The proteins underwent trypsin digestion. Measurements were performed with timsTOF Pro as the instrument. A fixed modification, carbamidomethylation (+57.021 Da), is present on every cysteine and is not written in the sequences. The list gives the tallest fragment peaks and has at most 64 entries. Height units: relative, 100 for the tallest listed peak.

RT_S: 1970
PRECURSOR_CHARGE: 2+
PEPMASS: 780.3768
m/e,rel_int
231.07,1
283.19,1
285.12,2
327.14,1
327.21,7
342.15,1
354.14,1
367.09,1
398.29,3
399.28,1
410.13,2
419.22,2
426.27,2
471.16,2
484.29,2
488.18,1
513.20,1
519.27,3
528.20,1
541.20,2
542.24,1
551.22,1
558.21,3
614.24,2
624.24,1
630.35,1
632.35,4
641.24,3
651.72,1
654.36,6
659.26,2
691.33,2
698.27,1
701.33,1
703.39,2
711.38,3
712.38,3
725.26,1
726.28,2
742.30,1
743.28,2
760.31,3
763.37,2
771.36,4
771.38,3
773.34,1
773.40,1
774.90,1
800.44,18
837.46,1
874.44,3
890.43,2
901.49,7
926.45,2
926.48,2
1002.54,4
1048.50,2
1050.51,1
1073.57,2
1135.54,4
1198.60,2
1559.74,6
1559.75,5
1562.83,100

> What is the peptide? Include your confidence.
AADDNATTPALTGWR
Posterior probability: 0.99

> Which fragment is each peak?
y4 519.27
y5 632.35
y6 703.39
y7 800.44
y8 901.49
y9 1002.54
y10 1073.57
b6 558.21
b7 659.26
b8 760.31
b6-NH3 541.20
b8-H2O 742.30
b8-NH3 743.28
prec-H2O++ 771.36
prec 1559.75

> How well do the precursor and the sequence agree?
The error is +0.9 ppm, given a calculated m/z of 780.3761.

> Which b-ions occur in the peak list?
b6, b7 and b8.

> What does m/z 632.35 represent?
At m/z 632.35: y5, corresponding to the last 5 residues (LTGWR), charge 1+.

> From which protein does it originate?
Ribonuclease D (rnd, A0A0H3CAA2), residues 338 to 352.